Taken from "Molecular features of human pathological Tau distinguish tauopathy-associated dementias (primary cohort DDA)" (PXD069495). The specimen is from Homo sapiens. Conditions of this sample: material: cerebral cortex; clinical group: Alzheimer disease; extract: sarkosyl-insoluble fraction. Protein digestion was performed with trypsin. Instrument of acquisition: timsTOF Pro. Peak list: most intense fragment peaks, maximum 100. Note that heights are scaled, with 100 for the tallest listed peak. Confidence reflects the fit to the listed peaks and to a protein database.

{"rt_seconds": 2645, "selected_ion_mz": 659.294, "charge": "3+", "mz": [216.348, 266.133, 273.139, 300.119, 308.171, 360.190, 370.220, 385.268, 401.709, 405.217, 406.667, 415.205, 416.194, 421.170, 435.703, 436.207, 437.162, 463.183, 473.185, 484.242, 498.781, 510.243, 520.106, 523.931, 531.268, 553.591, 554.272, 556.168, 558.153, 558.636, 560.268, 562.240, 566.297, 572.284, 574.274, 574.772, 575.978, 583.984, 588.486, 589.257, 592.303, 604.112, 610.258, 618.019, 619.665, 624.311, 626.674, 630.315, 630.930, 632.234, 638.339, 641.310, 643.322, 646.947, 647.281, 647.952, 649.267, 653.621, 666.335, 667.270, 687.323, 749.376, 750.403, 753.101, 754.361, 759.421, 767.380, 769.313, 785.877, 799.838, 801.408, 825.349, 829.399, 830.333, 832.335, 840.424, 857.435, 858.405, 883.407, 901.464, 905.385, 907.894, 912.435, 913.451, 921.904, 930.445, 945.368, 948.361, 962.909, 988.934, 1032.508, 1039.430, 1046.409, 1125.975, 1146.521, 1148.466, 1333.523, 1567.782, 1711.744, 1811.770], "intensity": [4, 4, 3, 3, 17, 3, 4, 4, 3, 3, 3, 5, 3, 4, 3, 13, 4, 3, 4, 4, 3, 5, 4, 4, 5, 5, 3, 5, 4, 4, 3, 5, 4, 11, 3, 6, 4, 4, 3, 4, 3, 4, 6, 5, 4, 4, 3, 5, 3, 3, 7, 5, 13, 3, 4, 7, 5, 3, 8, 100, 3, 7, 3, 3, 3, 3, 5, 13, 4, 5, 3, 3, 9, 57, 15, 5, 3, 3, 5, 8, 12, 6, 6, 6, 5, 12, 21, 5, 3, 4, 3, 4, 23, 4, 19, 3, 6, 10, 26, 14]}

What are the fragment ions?
436.207 y4, 610.258 y5 +C[Propionamide], 667.270 y6 +G, 830.333 y7 +Y, 945.368 y8 +D, 473.185 y8(2+), 1046.409 y9 +T, 1333.523 y11 +WT, 799.838 y14(2+) +GHA, 1711.744 y15 +I, 572.284 b5, 643.322 b6 +A, 829.399 b7 +W, 415.205 b7(2+), 930.445 b8 +T, 1146.521 b10 +TD, 649.267 y6-18, 406.667 y7-18(2+), 360.190 b3-18, 554.272 b5-18, 912.435 b8-18, 801.408 a7, 653.621 prec-17(3+), 308.171 int(IGH)

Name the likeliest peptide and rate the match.
YTIGHAWTTDYGC[Propionamide]SDSK
Match confidence: 99%
Next best: none

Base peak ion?
Identity of m/z 667.270: y6 - the last 6 residues (GCSDSK), charge 1+.

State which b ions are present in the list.
b5, b6, b7, b8 and b10.

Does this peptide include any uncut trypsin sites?
Missed cleavages: none.